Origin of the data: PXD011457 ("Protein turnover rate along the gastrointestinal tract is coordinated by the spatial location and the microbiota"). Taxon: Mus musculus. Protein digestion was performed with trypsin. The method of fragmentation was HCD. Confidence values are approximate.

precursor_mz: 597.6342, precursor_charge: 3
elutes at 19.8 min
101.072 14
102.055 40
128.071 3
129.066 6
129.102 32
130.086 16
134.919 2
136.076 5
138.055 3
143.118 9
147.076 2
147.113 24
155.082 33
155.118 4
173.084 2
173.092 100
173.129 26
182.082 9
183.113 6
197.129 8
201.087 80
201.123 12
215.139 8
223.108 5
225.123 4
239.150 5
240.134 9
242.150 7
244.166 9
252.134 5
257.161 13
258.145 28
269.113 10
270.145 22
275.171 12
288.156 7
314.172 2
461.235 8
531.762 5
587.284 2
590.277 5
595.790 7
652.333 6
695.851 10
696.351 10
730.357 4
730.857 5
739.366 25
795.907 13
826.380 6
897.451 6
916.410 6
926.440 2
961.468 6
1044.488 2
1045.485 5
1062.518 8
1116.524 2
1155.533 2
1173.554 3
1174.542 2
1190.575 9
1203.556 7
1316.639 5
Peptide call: AELSSLQTSRQEGEQK
ID confidence: almost certain
Elemental formula: C72H123N23O30
Calculated monoisotopic mass: 1789.8806 Da
Mass error: +0.1 ppm
Intensity explained: 76%
Bond coverage: 11 of 15
Neutral mass: 1789.881 Da
Order taken from the database: A1-E2, S9-Q11, G13-E14
Assigned peaks:
mz,ion
147.11,y1
275.17,y2
461.24,y4
590.28,y5
961.47,y8
1062.52,y9
531.76,y9^2
1190.58,y10
595.79,y10^2
652.33,y11^2
695.85,y12^2
739.37,y13^2
795.91,y14^2
201.09,b2
314.17,b3
129.10,y1-18
130.09,y1-17
257.16,y2-18
258.15,y2-17
1045.49,y9-17
1173.55,y10-17
587.28,y10-17^2
730.36,y13-18^2
730.86,y13-17^2
173.09,a2
173.13,internal LS-28
183.11,internal LS-18
201.12,internal LS
242.15,internal LQ
270.15,internal LSS-18
288.16,internal LSS
101.07,Imm-Q
102.06,Imm-E
696.35,y12^2 M+1